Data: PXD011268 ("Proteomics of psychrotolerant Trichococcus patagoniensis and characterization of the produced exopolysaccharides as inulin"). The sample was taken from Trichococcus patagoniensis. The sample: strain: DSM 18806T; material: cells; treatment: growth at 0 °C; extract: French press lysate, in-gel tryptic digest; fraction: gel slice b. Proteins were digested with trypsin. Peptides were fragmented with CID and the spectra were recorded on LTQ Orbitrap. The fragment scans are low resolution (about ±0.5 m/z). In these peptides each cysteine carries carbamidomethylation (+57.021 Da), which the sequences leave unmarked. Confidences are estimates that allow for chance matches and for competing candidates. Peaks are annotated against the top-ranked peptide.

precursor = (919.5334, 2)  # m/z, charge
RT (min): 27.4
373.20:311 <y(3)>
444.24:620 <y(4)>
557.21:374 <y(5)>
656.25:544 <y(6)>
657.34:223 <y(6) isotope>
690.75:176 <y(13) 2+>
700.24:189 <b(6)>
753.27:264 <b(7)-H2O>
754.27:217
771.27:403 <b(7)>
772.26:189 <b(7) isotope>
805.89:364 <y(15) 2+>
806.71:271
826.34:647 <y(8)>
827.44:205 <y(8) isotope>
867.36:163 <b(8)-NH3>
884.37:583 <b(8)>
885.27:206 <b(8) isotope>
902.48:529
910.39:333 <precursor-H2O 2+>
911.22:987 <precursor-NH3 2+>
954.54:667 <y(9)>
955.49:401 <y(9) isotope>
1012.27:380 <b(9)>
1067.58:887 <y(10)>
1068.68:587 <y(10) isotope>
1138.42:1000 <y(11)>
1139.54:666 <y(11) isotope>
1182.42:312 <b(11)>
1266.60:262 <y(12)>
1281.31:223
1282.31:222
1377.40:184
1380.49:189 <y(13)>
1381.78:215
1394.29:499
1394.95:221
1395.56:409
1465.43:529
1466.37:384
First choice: INTENKAIQGIVIAPTR 0.99
Modified residues: none
Chemical formula: C80H140N24O25
Calculated monoisotopic mass: 1837.0421 Da
Share of listed intensity explained: 76%
Taxon: Trichococcus patagoniensis